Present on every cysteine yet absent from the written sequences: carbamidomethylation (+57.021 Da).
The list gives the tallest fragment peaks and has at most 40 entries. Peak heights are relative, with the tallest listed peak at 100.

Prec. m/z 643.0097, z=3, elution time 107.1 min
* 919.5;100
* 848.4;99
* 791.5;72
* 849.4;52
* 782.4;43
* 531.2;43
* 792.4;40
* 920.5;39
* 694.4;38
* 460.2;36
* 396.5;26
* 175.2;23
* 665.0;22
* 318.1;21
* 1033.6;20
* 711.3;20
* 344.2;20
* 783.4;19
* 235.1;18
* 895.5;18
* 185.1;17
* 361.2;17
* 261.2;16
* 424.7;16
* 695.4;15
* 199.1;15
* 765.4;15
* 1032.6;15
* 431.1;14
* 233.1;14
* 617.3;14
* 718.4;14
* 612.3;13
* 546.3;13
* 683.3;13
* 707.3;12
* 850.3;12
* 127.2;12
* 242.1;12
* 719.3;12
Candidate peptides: {"M[Oxidation]STYLVALIAGPYAVWR": "firm, 99%"}
Calculated mass: 1926.0073 Da
Precursor error: -0.0 ppm
Matched intensity: 79%
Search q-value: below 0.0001
Taxon: Mycolicibacterium smegmatis
Peak assignments:
| m/z | ion |
|---|---|
| 175.2 | y1+ |
| 235.1 | b2+ |
| 318.1 | b3-H2O+ |
| 344.2 | y2-NH3+ |
| 361.2 | y2+ |
| 396.5 | y6++ |
| 424.7 | y7++ |
| 460.2 | y3+ or y8++ |
| 531.2 | y4+ |
| 612.3 | b5+ |
| 617.3 | b12++ |
| 683.3 | a6+ |
| 694.4 | y5+ |
| 695.4 | y5+ iso1 |
| 711.3 | b6+ |
| 782.4 | b7+ |
| 783.4 | b7+ iso1 |
| 791.5 | y6+ |
| 792.4 | y6+ iso1 |
| 848.4 | y7+ |
| 849.4 | y7+ iso1 |
| 895.5 | b8+ |
| 919.5 | y8+ |
| 920.5 | y8+ iso1 |
| 1032.6 | y9+ |

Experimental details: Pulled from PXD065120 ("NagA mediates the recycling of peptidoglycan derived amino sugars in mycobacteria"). Source organism: Mycolicibacterium smegmatis. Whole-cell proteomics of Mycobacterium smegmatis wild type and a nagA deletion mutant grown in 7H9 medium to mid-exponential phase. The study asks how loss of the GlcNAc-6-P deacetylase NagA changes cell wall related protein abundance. The sample: material: whole cells; medium: Middlebrook 7H9; time: mid-exponential phase (OD600 0.8); genotype: wild type. The proteins underwent trypsin digestion. The instrument in this experiment was Orbitrap Fusion. The fragment scans are low resolution (about ±0.5 m/z).